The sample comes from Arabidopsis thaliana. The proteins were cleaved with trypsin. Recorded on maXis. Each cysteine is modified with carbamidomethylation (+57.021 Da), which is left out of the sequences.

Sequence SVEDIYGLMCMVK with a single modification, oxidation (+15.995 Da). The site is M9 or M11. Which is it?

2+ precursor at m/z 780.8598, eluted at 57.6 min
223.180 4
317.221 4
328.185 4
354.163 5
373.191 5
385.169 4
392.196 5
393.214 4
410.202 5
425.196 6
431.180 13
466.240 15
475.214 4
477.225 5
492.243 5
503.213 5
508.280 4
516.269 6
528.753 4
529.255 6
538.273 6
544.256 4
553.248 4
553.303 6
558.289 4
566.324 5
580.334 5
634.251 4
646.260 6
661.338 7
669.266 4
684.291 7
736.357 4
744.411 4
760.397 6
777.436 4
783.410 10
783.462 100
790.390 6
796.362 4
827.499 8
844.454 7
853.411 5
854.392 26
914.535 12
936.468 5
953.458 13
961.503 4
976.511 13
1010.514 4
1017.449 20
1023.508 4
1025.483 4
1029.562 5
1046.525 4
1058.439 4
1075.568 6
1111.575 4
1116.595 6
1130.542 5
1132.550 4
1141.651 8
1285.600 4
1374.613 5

SVEDIYGLMCM(+15.99)VK, modified at M11. Take y3 at 393.214 and y4 at 553.248: this evidence fits M11 and not M9.

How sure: 98%
Annotation: 393.21 is y3, 431.18 is b4, 516.27 is a5, 544.26 is b5, 553.25 is y4, 684.29 is y5, 854.39 is y7, 953.46 is y8-CH4SO, 1017.45 is y8, 1130.54 is y9, 1374.61 is y11